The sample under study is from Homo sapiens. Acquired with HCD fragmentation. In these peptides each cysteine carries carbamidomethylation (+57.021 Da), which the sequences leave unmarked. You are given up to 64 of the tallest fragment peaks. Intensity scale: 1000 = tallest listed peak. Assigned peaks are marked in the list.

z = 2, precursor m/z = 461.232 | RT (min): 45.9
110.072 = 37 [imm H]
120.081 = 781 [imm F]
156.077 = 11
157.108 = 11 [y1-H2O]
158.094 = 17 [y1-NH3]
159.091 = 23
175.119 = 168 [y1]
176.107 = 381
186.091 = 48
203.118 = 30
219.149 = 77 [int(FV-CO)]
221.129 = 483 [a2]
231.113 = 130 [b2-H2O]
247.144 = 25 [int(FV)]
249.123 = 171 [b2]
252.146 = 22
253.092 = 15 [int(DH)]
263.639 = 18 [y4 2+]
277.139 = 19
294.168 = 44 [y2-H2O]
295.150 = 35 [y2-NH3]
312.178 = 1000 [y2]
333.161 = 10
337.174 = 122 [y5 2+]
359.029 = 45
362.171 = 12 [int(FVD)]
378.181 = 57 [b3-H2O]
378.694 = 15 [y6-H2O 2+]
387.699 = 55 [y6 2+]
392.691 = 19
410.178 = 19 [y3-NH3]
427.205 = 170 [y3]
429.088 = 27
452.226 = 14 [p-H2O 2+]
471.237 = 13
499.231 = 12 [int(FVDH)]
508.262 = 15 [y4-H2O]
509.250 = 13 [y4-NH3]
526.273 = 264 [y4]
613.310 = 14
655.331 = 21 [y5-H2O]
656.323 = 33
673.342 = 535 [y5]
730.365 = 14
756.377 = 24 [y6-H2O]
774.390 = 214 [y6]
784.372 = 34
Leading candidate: FTFVDHR, 0.99
Chemical formula: C43H60N12O11; Bonds covered: 6 of 6; Source protein: Aryl hydrocarbon receptor nuclear translocator (ARNT, P27540); Position in protein: 373-379; Order taken from the database: none